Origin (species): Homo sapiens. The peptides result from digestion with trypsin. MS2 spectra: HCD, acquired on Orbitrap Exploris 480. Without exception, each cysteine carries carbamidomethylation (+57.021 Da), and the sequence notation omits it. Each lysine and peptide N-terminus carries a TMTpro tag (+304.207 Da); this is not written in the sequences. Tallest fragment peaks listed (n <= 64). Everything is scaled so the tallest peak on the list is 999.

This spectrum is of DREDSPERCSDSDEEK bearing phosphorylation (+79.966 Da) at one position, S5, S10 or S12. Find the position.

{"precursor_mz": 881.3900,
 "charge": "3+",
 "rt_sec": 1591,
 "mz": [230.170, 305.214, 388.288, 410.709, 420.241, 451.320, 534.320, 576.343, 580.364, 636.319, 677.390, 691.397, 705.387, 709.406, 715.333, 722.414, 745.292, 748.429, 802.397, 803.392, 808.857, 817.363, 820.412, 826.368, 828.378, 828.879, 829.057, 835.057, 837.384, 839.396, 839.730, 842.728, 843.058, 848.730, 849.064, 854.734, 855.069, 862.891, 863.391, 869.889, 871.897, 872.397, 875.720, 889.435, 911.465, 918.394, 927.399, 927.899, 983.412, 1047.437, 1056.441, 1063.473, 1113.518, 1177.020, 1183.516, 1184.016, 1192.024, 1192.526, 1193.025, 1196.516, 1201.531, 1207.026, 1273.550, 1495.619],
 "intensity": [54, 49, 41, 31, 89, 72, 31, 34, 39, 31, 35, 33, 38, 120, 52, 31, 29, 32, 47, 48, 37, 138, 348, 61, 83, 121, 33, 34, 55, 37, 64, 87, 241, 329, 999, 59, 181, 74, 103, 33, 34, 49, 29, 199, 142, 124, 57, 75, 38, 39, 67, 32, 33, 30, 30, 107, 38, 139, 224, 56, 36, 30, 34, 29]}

site: S5 | peptide: DREDS[+79.9663]PERCSDSDEEK. The ions y9++ at 715.333, y11++ at 828.378 and y8 at 1273.550 fit S5 and not S10. Evidence: y9++ at 715.333, y11++ at 828.378 and y5 at 911.465. Fits S5. Does not fit S12.

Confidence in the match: confident
Fragment matches: 451.320 [y1] | 580.364 [y2] | 709.406 [y3] | 911.465 [y5] | 1113.518 [y7] | 1273.550 [y8] | 715.333 [y9++] | 828.378 [y11++] | 420.241 [b1] | 576.343 [b2] | 705.387 [b3] | 820.412 [b4] | 410.709 [b4++] | 691.397 [y3-H2O] | 862.891 [y12-H3PO4++] | 802.397 [b4-H2O] | 803.392 [b4-NH3] | 889.435 [b5-H3PO4] | 636.319 [b8-H3PO4++] | 817.363 [b11-H3PO4++] | 918.394 [b13-H3PO4++] | 1047.437 [b15-H3PO4++] | 677.390 [a3] | 848.730 [precursor-H3PO4+++] | 875.720 [precursor-NH3+++] | 745.292 [int(PERCSD)] | 305.214 [tag ion] | 828.879 [y11++ iso1] | 863.391 [y12-H3PO4++ iso1]